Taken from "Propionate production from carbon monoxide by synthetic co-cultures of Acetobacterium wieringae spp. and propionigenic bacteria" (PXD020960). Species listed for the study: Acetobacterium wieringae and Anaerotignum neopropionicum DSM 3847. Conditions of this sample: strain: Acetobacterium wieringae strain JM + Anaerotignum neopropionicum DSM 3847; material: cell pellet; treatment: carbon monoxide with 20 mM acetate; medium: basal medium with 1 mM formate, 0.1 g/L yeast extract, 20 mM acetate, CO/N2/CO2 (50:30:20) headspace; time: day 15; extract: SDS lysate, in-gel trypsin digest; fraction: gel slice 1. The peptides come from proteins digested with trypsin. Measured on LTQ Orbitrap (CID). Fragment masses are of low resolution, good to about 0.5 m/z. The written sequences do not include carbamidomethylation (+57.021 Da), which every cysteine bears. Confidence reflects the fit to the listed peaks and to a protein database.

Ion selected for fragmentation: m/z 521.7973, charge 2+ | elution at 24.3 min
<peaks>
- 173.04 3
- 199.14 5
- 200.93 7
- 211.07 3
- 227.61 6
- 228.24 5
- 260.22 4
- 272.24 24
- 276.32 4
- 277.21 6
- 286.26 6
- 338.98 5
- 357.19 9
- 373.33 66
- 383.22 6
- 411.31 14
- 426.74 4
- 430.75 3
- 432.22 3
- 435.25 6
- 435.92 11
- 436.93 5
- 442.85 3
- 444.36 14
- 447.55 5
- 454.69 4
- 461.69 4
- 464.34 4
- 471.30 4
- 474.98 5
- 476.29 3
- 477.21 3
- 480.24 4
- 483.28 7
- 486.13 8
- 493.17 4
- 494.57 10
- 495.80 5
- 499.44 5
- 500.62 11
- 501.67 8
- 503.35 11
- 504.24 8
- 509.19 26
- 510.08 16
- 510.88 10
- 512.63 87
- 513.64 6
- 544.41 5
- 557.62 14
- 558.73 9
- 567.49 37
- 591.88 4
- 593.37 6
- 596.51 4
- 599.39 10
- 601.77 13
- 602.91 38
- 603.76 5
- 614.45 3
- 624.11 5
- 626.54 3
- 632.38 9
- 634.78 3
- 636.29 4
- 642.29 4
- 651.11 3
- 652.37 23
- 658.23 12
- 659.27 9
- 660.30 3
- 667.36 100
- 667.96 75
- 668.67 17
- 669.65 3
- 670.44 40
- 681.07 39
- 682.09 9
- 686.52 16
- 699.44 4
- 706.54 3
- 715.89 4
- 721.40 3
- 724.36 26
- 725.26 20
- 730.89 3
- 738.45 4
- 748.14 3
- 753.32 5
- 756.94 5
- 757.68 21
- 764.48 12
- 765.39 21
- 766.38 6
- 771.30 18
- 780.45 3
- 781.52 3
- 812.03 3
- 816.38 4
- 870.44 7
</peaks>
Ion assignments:
p-H2O++	512.63
y3	373.33
b7	670.44
y2	272.24
b7-H2O	652.37
y6	686.52
y4	444.36
y8++	435.92
b6	599.39
b4	357.19
b3	286.26
Proposed sequence: TAIAELATPR (prob. 99%)
Modified residues: none | Formula: C45H79N13O15 | Calculated monoisotopic mass: 1041.5819 Da | Mass error: -1.7 ppm | Share of listed intensity explained: 26% | Bonds covered: 6 of 9 | Source protein: Electron transfer flavoprotein small subunit (acrB_2, A0A136WBL4) | Neutral mass: 1041.580 Da | Specificity: one end was not made by the enzyme | Stretches of unproven order: T1-A2, E5-L6, P9-R10